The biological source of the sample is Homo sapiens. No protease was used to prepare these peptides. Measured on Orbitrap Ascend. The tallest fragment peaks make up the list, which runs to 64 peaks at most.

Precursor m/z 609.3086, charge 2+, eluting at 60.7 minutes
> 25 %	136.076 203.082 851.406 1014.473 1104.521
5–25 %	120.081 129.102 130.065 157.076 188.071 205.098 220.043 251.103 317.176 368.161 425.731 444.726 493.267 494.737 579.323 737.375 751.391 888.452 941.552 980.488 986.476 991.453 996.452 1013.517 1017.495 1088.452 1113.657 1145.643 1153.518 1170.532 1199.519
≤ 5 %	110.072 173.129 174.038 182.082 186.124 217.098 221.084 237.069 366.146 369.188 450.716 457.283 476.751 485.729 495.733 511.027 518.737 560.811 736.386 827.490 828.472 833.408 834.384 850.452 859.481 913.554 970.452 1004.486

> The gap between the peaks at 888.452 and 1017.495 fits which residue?
The spacing comes out at 129.043. That corresponds to glutamate (E), residue mass 129.043.

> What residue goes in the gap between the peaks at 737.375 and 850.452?
Observed 113.077, residue mass 113.084, matched to leucine or isoleucine (L/I).

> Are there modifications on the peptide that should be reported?
No modification to report.

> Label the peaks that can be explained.
136.076 -> imm. Y, 1104.521 -> y8, 1013.517 -> b8, 888.452 -> y6, 751.391 -> y5, 444.726 -> y6 2+, 205.098 -> y1, 737.375 -> b6, 425.731 -> b7 2+, 1017.495 -> y7, 368.161 -> y2, 110.072 -> imm. H, 369.188 -> b6 2+, 850.452 -> b7, 173.129 -> a2

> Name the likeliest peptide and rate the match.
ISEHNRLYW (confidence 0.99)

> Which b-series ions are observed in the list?
b6, b7 and b8.

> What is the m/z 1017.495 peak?
The ion y7 accounts for m/z 1017.495: the last 7 residues (EHNRLYW), charge 1+.

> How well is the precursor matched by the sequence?
By calculation the m/z is 609.3067, which means an error of +3.1 ppm.